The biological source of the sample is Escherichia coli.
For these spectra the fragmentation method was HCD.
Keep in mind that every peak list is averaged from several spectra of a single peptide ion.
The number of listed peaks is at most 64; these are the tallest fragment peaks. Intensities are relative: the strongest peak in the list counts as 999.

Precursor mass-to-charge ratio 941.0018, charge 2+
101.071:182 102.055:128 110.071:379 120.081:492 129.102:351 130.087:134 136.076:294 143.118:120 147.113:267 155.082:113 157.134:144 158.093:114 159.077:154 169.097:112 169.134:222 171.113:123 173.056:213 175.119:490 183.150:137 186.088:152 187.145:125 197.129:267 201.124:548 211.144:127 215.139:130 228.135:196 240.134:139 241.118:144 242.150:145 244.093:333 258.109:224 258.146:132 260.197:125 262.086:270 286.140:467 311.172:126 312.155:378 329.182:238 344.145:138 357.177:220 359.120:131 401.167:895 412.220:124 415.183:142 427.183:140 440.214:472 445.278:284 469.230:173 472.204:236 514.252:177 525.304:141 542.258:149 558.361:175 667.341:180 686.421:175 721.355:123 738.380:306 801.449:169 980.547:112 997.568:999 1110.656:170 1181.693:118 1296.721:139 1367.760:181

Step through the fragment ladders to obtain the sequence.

The 2+ precursor at m/z 941.0018 corresponds to a neutral mass of 1879.989 Da.

The y ions, taken from the C-terminus, build up from water plus a proton (19.018):
y1 147.113: +128.095 = K
y2 260.197: +113.084 = L/I
y4 445.278: +185.081 = maybe A + N, or G + Q; order not shown
y5 558.361: +113.083 = L/I
y6 686.421: +128.060 = Q
y7 801.449: +115.028 = D
y9 997.568: +196.119 = maybe P + V; order not shown
y10 1110.656: +113.088 = L/I
y11 1181.693: +71.037 = A
y12 1296.721: +115.028 = D
y13 1367.760: +71.039 = A
Beyond the last y ion, up to the whole peptide (MH+): 513.24 = unidentified residues

Starting from a proton (1.007), the b series reads from the N-terminus:
b2 173.056: +172.049 = maybe D + G; order not shown
b3 286.140: +113.084 = L/I
b4 401.167: +115.027 = D
b5 514.252: +113.085 = L/I

Sequence with mass gaps: <172.049>LDLADAL<196.119>DQL<185.081>LK. L stands for leucine or isoleucine, which have the same mass.

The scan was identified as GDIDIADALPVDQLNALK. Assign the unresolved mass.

172.049: GD, 172.048 by calculation
196.119: PV, 196.121 by calculation
185.081: NA, 185.080 by calculation
Its calculated mass is 1879.989 Da, and the precursor gives 1879.989.

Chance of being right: 99%
What each peak is:
* 147.113 = y1
* 260.197 = y2
* 445.278 = y4
* 558.361 = y5
* 686.421 = y6
* 801.449 = y7
* 997.568 = y9
* 1110.656 = y10
* 1181.693 = y11
* 1296.721 = y12
* 1367.760 = y13
* 173.056 = b2
* 286.140 = b3
* 401.167 = b4
* 514.252 = b5
* 129.102 = y1-18
* 130.087 = y1-17
* 980.547 = y9-17
* 258.146 = a3
* 258.109 = internal-ADA
* 312.155 = internal-PVD
* 344.145 = internal-DID
* 357.177 = internal-DQL
* 415.183 = internal-DIAD
* 440.214 = internal-PVDQ
* 667.341 = internal-PVDQLN
* 101.071 = imm(Q)